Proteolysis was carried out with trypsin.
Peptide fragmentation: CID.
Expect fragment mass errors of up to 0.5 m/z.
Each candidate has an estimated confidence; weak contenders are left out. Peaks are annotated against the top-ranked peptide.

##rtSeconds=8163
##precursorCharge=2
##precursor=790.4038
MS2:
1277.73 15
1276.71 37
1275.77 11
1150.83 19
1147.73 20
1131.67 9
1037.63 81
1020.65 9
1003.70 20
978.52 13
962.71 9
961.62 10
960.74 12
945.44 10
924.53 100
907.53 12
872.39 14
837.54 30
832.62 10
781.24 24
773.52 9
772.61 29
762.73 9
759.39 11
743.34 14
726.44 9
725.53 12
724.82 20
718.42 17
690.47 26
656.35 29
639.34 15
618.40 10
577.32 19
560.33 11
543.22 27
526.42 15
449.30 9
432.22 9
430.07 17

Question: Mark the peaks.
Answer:
  430.07 b4
  432.22 y4-NH3
  449.30 y4
  543.22 b5
  560.33 y5-NH3
  577.32 y5
  639.34 b6-NH3
  656.35 b6
  690.47 y6
  743.34 b7
  837.54 y7
  872.39 b8-H2O
  907.53 y8-NH3
  924.53 y8
  1003.70 b9
  1037.63 y9
  1131.67 b10
  1150.83 y10

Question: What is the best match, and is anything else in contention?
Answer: DANEIISFIQNSTK 0.99